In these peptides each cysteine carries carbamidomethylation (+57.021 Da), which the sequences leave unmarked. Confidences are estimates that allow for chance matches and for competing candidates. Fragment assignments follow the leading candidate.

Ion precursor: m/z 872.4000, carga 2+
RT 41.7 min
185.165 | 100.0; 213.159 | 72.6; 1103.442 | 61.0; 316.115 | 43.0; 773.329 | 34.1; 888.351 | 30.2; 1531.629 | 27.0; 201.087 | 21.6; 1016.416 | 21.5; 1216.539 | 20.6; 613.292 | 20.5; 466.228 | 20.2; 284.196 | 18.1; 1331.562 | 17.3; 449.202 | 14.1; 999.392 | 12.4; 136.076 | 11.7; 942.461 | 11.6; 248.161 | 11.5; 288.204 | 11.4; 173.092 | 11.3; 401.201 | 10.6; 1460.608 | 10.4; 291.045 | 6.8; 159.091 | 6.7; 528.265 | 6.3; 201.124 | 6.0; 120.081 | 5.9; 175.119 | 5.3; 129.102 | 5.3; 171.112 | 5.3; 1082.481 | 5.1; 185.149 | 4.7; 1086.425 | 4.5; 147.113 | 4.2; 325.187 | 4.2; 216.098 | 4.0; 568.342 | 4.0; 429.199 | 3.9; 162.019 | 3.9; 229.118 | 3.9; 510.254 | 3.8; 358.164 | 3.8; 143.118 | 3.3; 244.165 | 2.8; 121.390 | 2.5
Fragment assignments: 147.11 -> y1 | 248.16 -> y2 | 466.23 -> y3 | 613.29 -> y4 | 773.33 -> y5 | 888.35 -> y6 | 1016.42 -> y7 | 1103.44 -> y8 | 1216.54 -> y9 | 1331.56 -> y10 | 1460.61 -> y11 | 1531.63 -> y12 | 213.16 -> b2 | 284.20 -> b3 | 528.27 -> b5 | 129.10 -> y1-H2O | 449.20 -> y3-NH3 | 999.39 -> y7-NH3 | 1086.43 -> y8-NH3 | 510.25 -> b5-H2O | 185.17 -> a2 | 143.12 -> VA-CO internal | 171.11 -> VA internal | 173.09 -> AE-CO internal | 201.09 -> AE internal | 201.12 -> LS internal | 216.10 -> SQ internal | 229.12 -> DL internal | 316.12 -> AED internal | 429.20 -> AEDL internal | 120.08 -> imm. F | 159.09 -> imm. W
Sequence: LVAEDLSQDCFW(+31.99)TK
Conf.: probable
Mods: dioxidation on W12
Formula: C76H114N18O27S
Precursor mass error: +1.9 ppm
Share of listed intensity explained: 88%
Cleavages seen: 12 of 13
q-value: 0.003
From protein: Protein diaphanous homolog 1 (DIAPH1, O60610)
Precursor neutral mass: 1742.785 Da

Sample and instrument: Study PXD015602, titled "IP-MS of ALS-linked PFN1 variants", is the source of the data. The origin of the sample is Homo sapiens. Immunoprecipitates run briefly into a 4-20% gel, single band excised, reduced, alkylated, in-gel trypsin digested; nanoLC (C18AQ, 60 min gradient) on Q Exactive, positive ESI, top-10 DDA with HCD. Peptides were produced with trypsin as the protease. Recorded with HCD fragmentation (instrument: Q Exactive).